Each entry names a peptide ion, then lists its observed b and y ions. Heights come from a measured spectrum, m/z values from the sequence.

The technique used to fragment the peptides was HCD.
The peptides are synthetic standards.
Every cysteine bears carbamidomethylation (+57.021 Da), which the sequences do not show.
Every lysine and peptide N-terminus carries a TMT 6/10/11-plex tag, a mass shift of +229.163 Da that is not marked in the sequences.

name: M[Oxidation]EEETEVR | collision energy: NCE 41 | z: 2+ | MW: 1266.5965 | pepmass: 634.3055
> 175.119[100] [y1]
> 274.187[63] [y2]
> 377.206[2] [b1]
> 403.230[8] [y3]
> 504.278[29] [y4]
> 506.248[3] [b2]
> 633.320[17] [y5]
> 635.291[5] [b3]
> 762.363[18] [y6]
> 764.333[7] [b4]
> 865.381[4] [b5]
> 891.405[27] [y7]
> 994.424[5] [b6]

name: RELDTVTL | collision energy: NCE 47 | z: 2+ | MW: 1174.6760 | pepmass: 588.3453
> 132.102[11] [y1]
> 233.150[11] [y2]
> 372.216[100] [b4(2+)]
> 386.271[6] [b1]
> 422.740[10] [b5(2+)]
> 472.274[1] [b6(2+)]
> 515.314[3] [b2]
> 628.398[3] [b3]
> 743.425[22] [b4]
> 844.473[4] [b5]

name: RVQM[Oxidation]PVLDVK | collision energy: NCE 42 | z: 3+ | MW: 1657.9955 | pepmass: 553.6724
> 193.639[12] [b1(2+)]
> 243.174[3] [b2(2+)]
> 307.203[32] [b3(2+)]
> 376.276[73] [y1]
> 380.720[14] [b4(2+)]
> 386.271[8] [b1]
> 429.247[6] [b5(2+)]
> 450.292[2] [y6(2+)]
> 475.344[100] [y2]
> 478.781[6] [b6(2+)]
> 485.340[15] [b2]
> 535.323[2] [b7(2+)]
> 590.371[70] [y3]
> 592.837[7] [b8(2+)]
> 613.398[11] [b3]
> 703.455[56] [y4]
> 760.434[3] [b4]
> 802.524[10] [y5]
> 899.576[15] [y6]
> 1184.666[2] [b8]

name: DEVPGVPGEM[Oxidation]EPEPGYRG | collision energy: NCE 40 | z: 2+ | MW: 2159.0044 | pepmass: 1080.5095
> 232.140[2] [y2]
> 345.197[40] [b1]
> 395.204[2] [y3]
> 452.225[1] [y4]
> 474.240[100] [b2]
> 549.278[48] [y5]
> 573.308[33] [b3]
> 670.361[3] [b4]
> 727.382[14] [b5]
> 775.373[18] [y7]
> 826.451[7] [b6]
> 904.416[2] [y8]

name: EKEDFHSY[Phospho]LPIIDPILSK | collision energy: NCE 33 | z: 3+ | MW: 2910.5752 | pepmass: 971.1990
> 359.213[3] [b1]
> 376.276[17] [y1]
> 393.768[4] [y5(2+)]
> 463.308[16] [y2]
> 480.774[16] [b4(2+)]
> 554.308[4] [b5(2+)]
> 576.392[19] [y3]
> 612.892[8] [y9(2+)]
> 622.837[27] [b6(2+)]
> 666.353[28] [b7(2+)]
> 689.476[3] [y4]
> 786.529[96] [y5]
> 787.868[53] [b8(2+)]
> 844.410[100] [b9(2+)]
> 892.937[12] [b10(2+)]
> 901.556[30] [y6]
> 902.994[2] [y13(2+)]
> 949.479[29] [b11(2+)]
> 960.540[19] [b4]
> 976.528[3] [y14(2+)]
> 1006.021[11] [b12(2+)]
> 1014.640[19] [y7]
> 1063.534[47] [b13(2+)]
> 1107.609[4] [b5]
> 1127.724[4] [y8]
> 1168.603[2] [b15(2+)]
> 1224.776[47] [y9]
> 1244.668[3] [b6]
> 1337.861[4] [y10]

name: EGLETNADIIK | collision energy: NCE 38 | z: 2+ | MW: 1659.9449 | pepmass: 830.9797
> 359.213[45] [b1]
> 376.276[100] [y1]
> 416.234[38] [b2]
> 489.360[44] [y2]
> 529.318[35] [b3]
> 602.444[61] [y3]
> 658.361[47] [b4]
> 717.471[15] [y4]
> 759.409[16] [b5]
> 788.508[10] [y5]
> 873.452[17] [b6]
> 902.551[8] [y6]
> 944.489[10] [b7]
> 1003.599[11] [y7]
> 1059.516[62] [b8]
> 1132.641[5] [y8]
> 1172.600[14] [b9]
> 1245.725[1] [y9]
> 1285.684[6] [b10]
> 1302.747[5] [y10]

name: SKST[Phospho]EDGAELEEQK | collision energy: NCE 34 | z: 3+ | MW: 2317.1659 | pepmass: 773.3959
> 317.202[13] [b1]
> 337.734[19] [b2(2+)]
> 376.276[90] [y1]
> 381.250[19] [b3(2+)]
> 438.255[3] [y5(2+)]
> 471.757[5] [b4(2+)]
> 504.334[74] [y2]
> 593.792[65] [b6(2+)]
> 622.302[11] [b7(2+)]
> 633.377[90] [y3]
> 657.821[21] [b8(2+)]
> 674.460[4] [b2]
> 722.342[43] [b9(2+)]
> 762.419[100] [y4]
> 778.884[11] [b10(2+)]
> 843.405[9] [b11(2+)]
> 875.504[53] [y5]
> 907.927[6] [b12(2+)]
> 971.956[4] [b13(2+)]
> 1004.546[27] [y6]
> 1071.549[4] [b5]
> 1075.583[10] [y7]
> 1132.605[64] [y8]
> 1247.632[12] [y9]
> 1376.674[12] [y10]

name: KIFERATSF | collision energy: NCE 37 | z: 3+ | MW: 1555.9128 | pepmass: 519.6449
> 166.086[95] [y1]
> 253.118[64] [y2]
> 294.218[59] [b1(2+)]
> 350.760[50] [b2(2+)]
> 424.294[66] [b3(2+)]
> 488.815[100] [b4(2+)]
> 566.866[11] [b5(2+)]
> 581.304[39] [y5]
> 587.428[9] [b1]
> 652.908[7] [b7(2+)]
> 710.347[27] [y6]
> 857.415[59] [y7]
> 970.499[73] [y8]

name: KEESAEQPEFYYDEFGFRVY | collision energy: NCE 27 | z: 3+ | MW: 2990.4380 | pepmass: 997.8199
> 281.150[2] [y2]
> 294.218[1] [b1(2+)]
> 358.739[2] [b2(2+)]
> 423.260[6] [b3(2+)]
> 437.251[4] [y3]
> 466.776[5] [b4(2+)]
> 502.295[6] [b5(2+)]
> 566.816[24] [b6(2+)]
> 584.319[3] [y4]
> 587.428[1] [b1]
> 630.845[100] [b7(2+)]
> 641.341[9] [y5]
> 679.372[3] [b8(2+)]
> 743.893[33] [b9(2+)]
> 788.409[8] [y6]
> 817.427[23] [b10(2+)]
> 866.388[12] [y13(2+)]
> 898.959[13] [b11(2+)]
> 917.452[14] [y7]
> 980.491[5] [b12(2+)]
> 1003.582[3] [b5]
> 1032.479[10] [y8]
> 1038.004[9] [b13(2+)]
> 1102.525[4] [b14(2+)]
> 1132.625[10] [b6]
> 1176.060[2] [b15(2+)]
> 1195.542[12] [y9]
> 1260.684[18] [b7]
> 1358.605[8] [y10]
> 1505.674[5] [y11]
> 1731.769[7] [y13]

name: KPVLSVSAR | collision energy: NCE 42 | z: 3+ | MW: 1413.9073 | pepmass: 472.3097
> 175.119[89] [y1]
> 246.156[7] [y2]
> 294.218[36] [b1(2+)]
> 333.188[8] [y3]
> 342.744[10] [b2(2+)]
> 392.278[44] [b3(2+)]
> 432.257[6] [y4]
> 448.820[42] [b4(2+)]
> 492.336[56] [b5(2+)]
> 519.289[29] [y5]
> 541.871[12] [b6(2+)]
> 585.387[11] [b7(2+)]
> 587.428[17] [b1]
> 620.905[5] [b8(2+)]
> 632.373[30] [y6]
> 731.441[11] [y7]
> 828.494[100] [y8]